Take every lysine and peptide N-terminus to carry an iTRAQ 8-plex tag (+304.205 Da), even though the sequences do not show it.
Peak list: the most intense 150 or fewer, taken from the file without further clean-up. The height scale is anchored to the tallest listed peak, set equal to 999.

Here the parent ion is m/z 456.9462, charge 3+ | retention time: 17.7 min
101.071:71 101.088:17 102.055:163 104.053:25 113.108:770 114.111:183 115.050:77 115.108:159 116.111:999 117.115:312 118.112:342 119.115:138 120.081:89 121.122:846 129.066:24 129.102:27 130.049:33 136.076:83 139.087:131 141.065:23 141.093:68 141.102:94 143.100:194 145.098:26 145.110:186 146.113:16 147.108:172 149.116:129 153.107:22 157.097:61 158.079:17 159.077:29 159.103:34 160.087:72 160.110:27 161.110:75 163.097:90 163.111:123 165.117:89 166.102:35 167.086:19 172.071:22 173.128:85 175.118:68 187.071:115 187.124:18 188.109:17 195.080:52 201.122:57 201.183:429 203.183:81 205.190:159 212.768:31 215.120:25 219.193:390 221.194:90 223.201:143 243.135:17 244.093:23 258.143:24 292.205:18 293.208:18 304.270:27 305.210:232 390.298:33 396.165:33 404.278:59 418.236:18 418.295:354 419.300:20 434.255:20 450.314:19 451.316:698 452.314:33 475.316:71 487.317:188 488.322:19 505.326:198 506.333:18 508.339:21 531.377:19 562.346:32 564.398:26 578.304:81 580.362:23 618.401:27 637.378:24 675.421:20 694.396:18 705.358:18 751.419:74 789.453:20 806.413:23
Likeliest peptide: ISLGGGEK (99%)
Mods: only the fixed ones
Elemental formula: C46[13C]14H105N15[15N]2O18
Mass error: -4.8 ppm
Intensity explained: 57%
Cleavages seen: 7 of 7
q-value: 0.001
Taxon: Acanthochromis polyacanthus
Order not shown by the fragments: none
Fragment ions: 102.055 is E immonium, 113.108 is reporter, 114.111 is reporter, 115.108 is reporter, 116.111 is reporter, 117.115 is reporter, 118.112 is reporter, 119.115 is reporter, 121.122 is reporter, 172.071 is int. GGG, 244.093 is int. GGE, 258.143 is int. SLG, 305.210 is whole tag, 390.298 is a_1, 418.295 is b_1, 419.300 is b_1+i, 451.316 is y_1, 452.314 is y_1+i, 487.317 is b_2-H2O, 488.322 is b_2-H2O+i, 505.326 is b_2, 506.333 is b_2+i, 562.346 is y_2-H2O, 580.362 is y_2, 637.378 is y_3, 694.396 is y_4, 751.419 is y_5

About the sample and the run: The sample was prepared from Acanthochromis polyacanthus. Conditions of this sample: material: whole brain; time: juvenile, 5 weeks old; extract: protein, tryptic peptides, SCX fractionated; mixed channels: control and elevated CO2 (short-term, long-term, inter-generational) for sensitive and tolerant parental phenotypes. Protease used: trypsin. The mass spectrometer was Q Exactive HF.